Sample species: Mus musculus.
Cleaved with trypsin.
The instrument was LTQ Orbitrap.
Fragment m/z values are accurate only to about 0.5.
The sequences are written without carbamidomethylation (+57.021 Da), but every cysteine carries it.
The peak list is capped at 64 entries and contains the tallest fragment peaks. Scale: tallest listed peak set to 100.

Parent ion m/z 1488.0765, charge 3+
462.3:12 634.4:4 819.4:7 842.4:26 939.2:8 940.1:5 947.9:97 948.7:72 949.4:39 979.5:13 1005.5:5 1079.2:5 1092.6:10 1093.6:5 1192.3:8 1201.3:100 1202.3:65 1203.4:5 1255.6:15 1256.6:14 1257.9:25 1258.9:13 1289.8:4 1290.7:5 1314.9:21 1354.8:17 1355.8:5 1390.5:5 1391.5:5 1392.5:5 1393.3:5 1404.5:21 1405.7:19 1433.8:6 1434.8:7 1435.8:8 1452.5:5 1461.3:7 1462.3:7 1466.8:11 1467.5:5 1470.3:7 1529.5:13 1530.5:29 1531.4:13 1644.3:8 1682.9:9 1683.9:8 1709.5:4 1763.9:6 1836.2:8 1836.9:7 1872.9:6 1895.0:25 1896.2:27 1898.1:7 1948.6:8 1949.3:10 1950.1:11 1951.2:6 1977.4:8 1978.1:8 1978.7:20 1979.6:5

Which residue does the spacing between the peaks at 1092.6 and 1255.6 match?
Taking the difference yields 163.0, in agreement with tyrosine (Y), residue mass 163.1.

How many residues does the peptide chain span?
The peptide is 40 residues long.

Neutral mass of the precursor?
The calculation (m/z − 1.00728) × 3 returns 4461.208 Da.

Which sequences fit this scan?
HLEEPLSLQELDTSSGVLLPFFDPDTNIVYLCGKGDSSIR
Assignment confidence: 0.99
Other possibilities: none

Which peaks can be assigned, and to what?
y4 = 462.3, y6 = 634.4, y8 = 819.4, y9 = 979.5, y10 = 1092.6, y11 = 1255.6, y12 = 1354.8, y15 = 1682.9, y15²⁺ = 842.4, y17 = 1895.0, y17²⁺ = 947.9, y18²⁺ = 1005.5, y19²⁺ = 1079.2, y21²⁺ = 1201.3, y22²⁺ = 1257.9, y26²⁺ = 1435.8, y36²⁺ = 1977.4, b11 = 1289.8, y21-H2O²⁺ = 1192.3, y27-H2O²⁺ = 1470.3, y10 13C = 1093.6, y11 13C = 1256.6, y12 13C = 1355.8, y15 13C = 1683.9

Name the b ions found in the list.
b11.

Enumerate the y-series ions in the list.
y4, y6, y8, y9, y10, y11, y12, y15, y17, y18, y19, y21, y22, y26 and y36.